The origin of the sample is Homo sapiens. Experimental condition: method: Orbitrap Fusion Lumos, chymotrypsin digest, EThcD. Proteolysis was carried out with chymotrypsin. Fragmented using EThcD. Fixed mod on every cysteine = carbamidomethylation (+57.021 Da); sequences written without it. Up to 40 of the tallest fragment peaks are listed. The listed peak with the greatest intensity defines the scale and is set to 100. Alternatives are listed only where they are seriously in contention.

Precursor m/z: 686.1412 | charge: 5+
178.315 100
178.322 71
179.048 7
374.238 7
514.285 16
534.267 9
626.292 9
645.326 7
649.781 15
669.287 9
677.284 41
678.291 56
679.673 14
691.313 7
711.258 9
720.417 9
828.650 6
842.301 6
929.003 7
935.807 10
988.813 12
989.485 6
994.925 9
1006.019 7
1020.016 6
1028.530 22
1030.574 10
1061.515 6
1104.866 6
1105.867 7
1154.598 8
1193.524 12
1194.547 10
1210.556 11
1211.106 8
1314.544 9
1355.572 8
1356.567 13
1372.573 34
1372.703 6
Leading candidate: VEKCCKADDKETCFAEEGKKLVAASQAALGL, 0.60; alternatively none of these, 0.40
Measured neutral mass: 3425.670 Da
Interpreted peaks: 720.417 -> z15^2 | 1061.515 -> z29^3 | 374.238 -> c3 +VEK | 534.267 -> c4 +C | 626.292 -> c10^2 | 994.925 -> c16^2 | 1104.866 -> c30^3